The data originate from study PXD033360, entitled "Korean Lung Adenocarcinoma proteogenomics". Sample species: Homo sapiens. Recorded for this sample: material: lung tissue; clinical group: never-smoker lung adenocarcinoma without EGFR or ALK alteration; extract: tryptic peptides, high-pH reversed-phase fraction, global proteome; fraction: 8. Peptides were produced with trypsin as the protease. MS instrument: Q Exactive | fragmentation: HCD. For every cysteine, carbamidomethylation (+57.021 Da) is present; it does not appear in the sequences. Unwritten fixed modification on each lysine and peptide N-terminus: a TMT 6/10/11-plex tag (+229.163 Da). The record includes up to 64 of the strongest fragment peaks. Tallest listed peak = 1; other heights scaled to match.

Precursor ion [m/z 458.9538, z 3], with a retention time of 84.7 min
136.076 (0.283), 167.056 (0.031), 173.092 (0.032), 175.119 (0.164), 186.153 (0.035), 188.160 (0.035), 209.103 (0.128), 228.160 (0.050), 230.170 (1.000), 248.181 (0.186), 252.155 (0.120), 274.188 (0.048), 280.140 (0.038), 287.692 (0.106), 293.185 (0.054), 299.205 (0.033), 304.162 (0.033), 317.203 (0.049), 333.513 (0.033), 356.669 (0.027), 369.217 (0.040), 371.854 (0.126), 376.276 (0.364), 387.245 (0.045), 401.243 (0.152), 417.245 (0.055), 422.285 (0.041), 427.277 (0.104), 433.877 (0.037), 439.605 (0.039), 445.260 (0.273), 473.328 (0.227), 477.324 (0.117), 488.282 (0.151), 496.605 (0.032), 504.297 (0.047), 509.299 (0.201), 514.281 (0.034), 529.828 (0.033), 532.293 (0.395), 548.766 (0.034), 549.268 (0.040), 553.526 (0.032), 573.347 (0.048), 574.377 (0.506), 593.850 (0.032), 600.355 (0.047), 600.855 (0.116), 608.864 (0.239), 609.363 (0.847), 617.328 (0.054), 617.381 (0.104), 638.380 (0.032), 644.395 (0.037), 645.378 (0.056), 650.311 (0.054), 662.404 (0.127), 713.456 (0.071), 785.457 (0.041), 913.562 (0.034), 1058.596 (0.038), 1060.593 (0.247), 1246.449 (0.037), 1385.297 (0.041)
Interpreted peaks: 376.276 y1 +K, 477.324 y2 +T, 574.377 y3 +P, 287.692 y3^2, 422.285 y5^2 +LR, 529.828 y7^2 +QS, 317.203 b1 +S, 445.260 b2 +Q, 532.293 b3 +S, 645.378 b4 +L, 401.243 b5^2 +R, 713.456 y4-17, 913.562 y6-17, 514.281 b3-18, 504.297 a3, 617.381 a4, 230.170 tag ion
Putative IDs:
1. SQSLRPTK | 99%
Mods: only the fixed ones
Precursor error: -0.1 ppm
Matched intensity: 43%
Bonds covered: 7 of 7
Protein's organism: Homo sapiens
Neutral mass: 1373.840 Da
Residues whose order the peaks leave open: none